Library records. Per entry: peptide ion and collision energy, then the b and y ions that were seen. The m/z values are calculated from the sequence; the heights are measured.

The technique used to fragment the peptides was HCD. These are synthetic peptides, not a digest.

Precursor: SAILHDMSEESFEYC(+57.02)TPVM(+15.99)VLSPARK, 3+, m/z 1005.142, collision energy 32
147.113 (17) <y1>
159.076 (15) <b2>
272.160 (56) <b3>
459.266 (17) <y8²⁺>
471.304 (62) <y4>
522.303 (32) <b5>
557.326 (72) <y10²⁺>
558.336 (99) <y5>
600.764 (18) <b11²⁺>
607.850 (19) <y11²⁺>
637.330 (39) <b6>
671.420 (69) <y6>
738.819 (22) <b13²⁺>
768.371 (19) <b7>
769.397 (14) <y13²⁺>
770.488 (38) <y7>
917.524 (53) <y8>
984.445 (42) <b9>
1113.645 (100) <y10>
1123.527 (17) <y19²⁺>
1200.520 (49) <b11>
1246.561 (25) <y21²⁺>
1315.090 (31) <y22²⁺>
1347.589 (18) <b12>
1374.723 (28) <y12>
1476.631 (58) <b13>
1639.694 (18) <b14>

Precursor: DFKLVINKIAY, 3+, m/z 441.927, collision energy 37
182.081 (53) <y1>
253.118 (16) <y2>
263.103 (10) <b2>
391.198 (29) <b3>
494.297 (13) <y4>
504.282 (100) <b4>
603.350 (41) <b5>
608.340 (17) <y5>
716.434 (2) <b6>
721.424 (2) <y6>

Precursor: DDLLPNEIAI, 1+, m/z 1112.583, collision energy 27
344.145 (24) <b3>
457.229 (11) <b4>
554.282 (3) <b5>
656.361 (100) <y6>
769.445 (7) <y7>
797.368 (26) <b7>
910.452 (13) <b8>
981.489 (8) <b9>

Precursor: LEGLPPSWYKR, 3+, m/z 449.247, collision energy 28
175.119 (2) <y1>
243.134 (9) <b2>
300.155 (6) <b3>
418.724 (8) <y6²⁺>
466.277 (1) <y3>
467.251 (100) <y7²⁺>
552.303 (6) <y9²⁺>
616.825 (4) <y10²⁺>
652.357 (2) <y4>
739.389 (3) <y5>
836.441 (12) <y6>
933.494 (10) <y7>

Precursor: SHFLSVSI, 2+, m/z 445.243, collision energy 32
110.071 (7) <H immonium>
132.102 (86) <y1>
219.134 (100) <y2>
225.098 (92) <b2>
372.167 (95) <b3>
485.251 (26) <b4>
572.283 (21) <b5>
671.351 (6) <b6>
758.383 (14) <b7>

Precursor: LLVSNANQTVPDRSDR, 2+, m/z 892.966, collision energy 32
175.119 (100) <y1>
227.175 (51) <b2>
290.146 (7) <y2>
326.244 (10) <b3>
377.178 (14) <y3>
413.276 (3) <b4>
473.241 (3) <y8²⁺>
533.279 (44) <y4>
537.270 (5) <y9²⁺>
594.292 (5) <y10²⁺>
598.356 (7) <b6>
629.810 (15) <y11²⁺>
686.832 (12) <y12²⁺>
712.399 (3) <b7>
730.348 (22) <y13²⁺>
745.359 (19) <y6>
779.882 (27) <y14²⁺>
836.424 (10) <y15²⁺>
840.457 (7) <b8>
844.427 (3) <y7>
941.505 (8) <b9>
945.475 (3) <y8>
1040.573 (8) <b10>
1073.533 (2) <y9>
1187.576 (3) <y10>
1252.653 (3) <b12>
1408.754 (3) <b13>
1459.688 (2) <y13>
1495.786 (2) <b14>
1558.757 (3) <y14>
1610.813 (51) <b15>

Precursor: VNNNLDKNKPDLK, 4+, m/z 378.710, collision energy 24
147.113 (18) <y1>
214.119 (6) <b2>
236.642 (9) <y4²⁺>
260.197 (100) <y2>
281.508 (2) <y7³⁺>
300.689 (3) <y5²⁺>
319.850 (2) <y8³⁺>
357.545 (2) <y9³⁺>
357.711 (6) <y6²⁺>
375.224 (3) <y3>
395.559 (2) <y10³⁺>
421.758 (14) <y7²⁺>
433.574 (19) <y11³⁺>
442.204 (3) <b4>
471.588 (72) <y12³⁺>
472.277 (39) <y4>
479.272 (14) <y8²⁺>
535.814 (18) <y9²⁺>
592.835 (33) <y10²⁺>
600.372 (2) <y5>
649.857 (27) <y11²⁺>
714.414 (6) <y6>
957.536 (2) <y8>